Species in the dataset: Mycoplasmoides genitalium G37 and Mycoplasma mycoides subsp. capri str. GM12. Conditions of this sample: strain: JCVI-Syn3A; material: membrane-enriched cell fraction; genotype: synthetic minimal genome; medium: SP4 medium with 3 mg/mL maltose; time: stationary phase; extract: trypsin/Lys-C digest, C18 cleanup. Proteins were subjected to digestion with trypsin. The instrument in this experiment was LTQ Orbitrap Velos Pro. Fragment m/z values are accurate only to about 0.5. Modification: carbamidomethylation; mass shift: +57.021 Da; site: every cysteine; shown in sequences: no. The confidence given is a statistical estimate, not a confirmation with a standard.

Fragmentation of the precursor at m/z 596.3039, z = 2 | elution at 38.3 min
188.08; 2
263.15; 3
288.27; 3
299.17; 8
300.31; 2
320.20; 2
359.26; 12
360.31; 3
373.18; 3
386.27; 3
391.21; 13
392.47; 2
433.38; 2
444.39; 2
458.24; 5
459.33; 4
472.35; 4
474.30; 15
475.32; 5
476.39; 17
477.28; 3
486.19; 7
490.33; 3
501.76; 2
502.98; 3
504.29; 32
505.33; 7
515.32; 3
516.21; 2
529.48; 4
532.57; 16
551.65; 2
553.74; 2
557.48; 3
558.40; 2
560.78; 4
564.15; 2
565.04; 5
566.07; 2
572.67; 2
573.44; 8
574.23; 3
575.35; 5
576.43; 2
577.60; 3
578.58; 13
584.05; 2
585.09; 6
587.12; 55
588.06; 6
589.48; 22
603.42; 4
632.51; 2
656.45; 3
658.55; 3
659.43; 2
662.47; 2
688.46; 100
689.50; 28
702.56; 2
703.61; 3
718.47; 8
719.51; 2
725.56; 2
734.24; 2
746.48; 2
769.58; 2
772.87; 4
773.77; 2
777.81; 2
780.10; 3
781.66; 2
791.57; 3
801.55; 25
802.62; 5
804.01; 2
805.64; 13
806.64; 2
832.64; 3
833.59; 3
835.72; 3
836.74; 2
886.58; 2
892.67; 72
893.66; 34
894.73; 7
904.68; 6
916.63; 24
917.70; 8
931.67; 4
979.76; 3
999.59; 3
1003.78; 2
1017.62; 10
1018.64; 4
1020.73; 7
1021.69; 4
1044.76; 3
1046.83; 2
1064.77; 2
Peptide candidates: {"AGFDIVDDAIR": "99%"}
Mods: none | Chemical formula: C52H82N14O18 | Calculated mass: 1190.5932 Da | Precursor error: +0.1 ppm | Matched intensity: 55% | Cleavages seen: 9 of 10 | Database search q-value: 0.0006 | Protein match: ribonucleoside-diphosphate reductase (nrdF, A0AAE2EI34) | Measured neutral mass: 1190.593 Da
Assigned peaks: {"288.27": "y2", "359.26": "y3", "360.31": "y3 iso1", "373.18": "b4-H2O", "391.21": "b4", "474.30": "y4", "475.32": "y4 iso1", "476.39": "a5", "504.29": "b5", "505.33": "b5 iso1", "532.57": "y9²⁺", "587.12": "parent-H2O²⁺", "589.48": "y5", "603.42": "b6", "688.46": "y6", "689.50": "y6 iso1", "718.47": "b7", "719.51": "b7 iso1", "801.55": "y7", "802.62": "y7 iso1", "833.59": "b8", "886.58": "b9-H2O", "916.63": "y8", "917.70": "y8 iso1", "999.59": "b10-H2O", "1017.62": "b10", "1018.64": "b10 iso1"}